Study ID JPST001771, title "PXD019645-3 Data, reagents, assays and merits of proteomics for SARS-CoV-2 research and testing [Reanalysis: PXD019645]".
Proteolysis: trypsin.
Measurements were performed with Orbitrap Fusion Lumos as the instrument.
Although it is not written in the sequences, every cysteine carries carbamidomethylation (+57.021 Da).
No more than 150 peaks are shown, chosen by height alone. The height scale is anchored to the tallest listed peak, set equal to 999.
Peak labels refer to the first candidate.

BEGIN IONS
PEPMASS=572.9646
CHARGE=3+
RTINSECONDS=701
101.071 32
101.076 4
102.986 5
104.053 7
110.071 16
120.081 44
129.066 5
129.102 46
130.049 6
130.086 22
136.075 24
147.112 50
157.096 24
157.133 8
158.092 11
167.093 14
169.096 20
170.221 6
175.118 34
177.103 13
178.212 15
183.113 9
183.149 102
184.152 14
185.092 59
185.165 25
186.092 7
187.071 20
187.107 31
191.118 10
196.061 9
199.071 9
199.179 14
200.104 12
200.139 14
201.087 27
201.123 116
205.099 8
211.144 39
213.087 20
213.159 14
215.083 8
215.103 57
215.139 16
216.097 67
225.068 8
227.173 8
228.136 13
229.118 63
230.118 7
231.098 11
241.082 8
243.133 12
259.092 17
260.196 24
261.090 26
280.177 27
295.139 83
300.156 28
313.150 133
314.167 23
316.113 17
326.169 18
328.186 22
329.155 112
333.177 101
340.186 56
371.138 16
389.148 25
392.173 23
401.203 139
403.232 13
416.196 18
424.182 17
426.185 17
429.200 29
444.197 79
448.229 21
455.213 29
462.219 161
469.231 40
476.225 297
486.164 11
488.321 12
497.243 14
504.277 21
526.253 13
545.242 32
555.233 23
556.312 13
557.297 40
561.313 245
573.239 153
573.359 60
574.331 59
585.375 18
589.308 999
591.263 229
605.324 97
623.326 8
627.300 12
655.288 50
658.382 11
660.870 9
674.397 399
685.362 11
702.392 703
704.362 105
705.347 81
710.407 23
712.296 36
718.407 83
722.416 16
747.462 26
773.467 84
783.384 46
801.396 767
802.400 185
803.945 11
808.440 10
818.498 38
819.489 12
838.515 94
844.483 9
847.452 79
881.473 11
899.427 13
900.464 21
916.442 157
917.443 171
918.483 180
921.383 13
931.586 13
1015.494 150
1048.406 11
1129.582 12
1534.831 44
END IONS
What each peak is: 147.112 y1+; 333.177 y3+; 167.093 y3++; 462.219 y4+; 591.263 y5+; 801.396 y7+; 401.203 y7++; 1015.494 y9+; 329.155 b3+; 476.225 b4+; 589.308 b5+; 702.392 b6+; 129.102 y1-H2O+; 130.086 y1-NH3+; 783.384 y7-H2O+; 685.362 b6-NH3+; 448.229 a4+; 561.313 a5+; 674.397 a6+; 183.149 internal-PI-CO; 185.092 internal-DP-CO; 185.165 internal-IV-CO; 187.071 internal-EG; 187.107 internal-VD-CO; 199.179 internal-LI-CO; 211.144 internal-PI; 213.087 internal-DP; 213.159 internal-IV; 215.103 internal-VD; 215.139 internal-IE-CO; 227.173 internal-LI; 231.098 internal-EE-CO; 241.082 internal-EE-H2O; 243.133 internal-IE; 259.092 internal-EE; 316.113 internal-EEG; 326.169 internal-DPI; 328.186 internal-IVD; 340.186 internal-PIE; 429.200 internal-IEEG; 455.213 internal-DPIE; 469.231 internal-PIEE; 526.253 internal-PIEEG; 655.288 internal-PIEEGE; 120.081 imm. F; 184.152 internal-PI-CO M+1; 802.400 y7+ M+1
Match: RGDFLIVDPIEEGEK, 99%
Mods: none; Precursor mass error: -0.6 ppm; Bonds covered: 9 of 14; Residues whose order the peaks leave open: R1-D3, V7-D8, P9-I10, G13-E14